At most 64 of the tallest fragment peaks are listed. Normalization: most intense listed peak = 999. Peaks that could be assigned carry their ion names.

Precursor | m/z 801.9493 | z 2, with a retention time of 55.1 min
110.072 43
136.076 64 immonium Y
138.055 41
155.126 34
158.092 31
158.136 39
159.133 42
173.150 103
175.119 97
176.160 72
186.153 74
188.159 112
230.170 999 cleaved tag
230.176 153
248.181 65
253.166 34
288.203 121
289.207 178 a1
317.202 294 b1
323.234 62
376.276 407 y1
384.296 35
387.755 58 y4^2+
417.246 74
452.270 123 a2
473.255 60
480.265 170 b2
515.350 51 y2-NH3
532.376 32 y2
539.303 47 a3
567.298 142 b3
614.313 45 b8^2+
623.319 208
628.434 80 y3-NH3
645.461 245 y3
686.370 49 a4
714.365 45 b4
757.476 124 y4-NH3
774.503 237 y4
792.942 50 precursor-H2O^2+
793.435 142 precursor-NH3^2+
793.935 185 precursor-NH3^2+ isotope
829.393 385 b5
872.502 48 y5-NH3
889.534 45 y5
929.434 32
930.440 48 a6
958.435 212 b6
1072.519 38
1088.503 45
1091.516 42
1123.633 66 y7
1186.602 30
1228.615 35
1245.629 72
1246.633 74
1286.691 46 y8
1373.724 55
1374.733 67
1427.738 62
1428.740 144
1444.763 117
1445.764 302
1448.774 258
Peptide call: (+229.16)-SYSFDEIRK(+229.16) (prob. 99%)
Modifications: a TMT 6/10/11-plex tag on the N-terminus and a TMT 6/10/11-plex tag on K9; Intensity explained: 62%; Organism: Homo sapiens; Residues the ladder does not order: none

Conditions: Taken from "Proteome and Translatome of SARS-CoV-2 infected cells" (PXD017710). This sample is of Homo sapiens origin. Digest: trypsin. The spectra come from Q Exactive HF, and fragmentation was by HCD.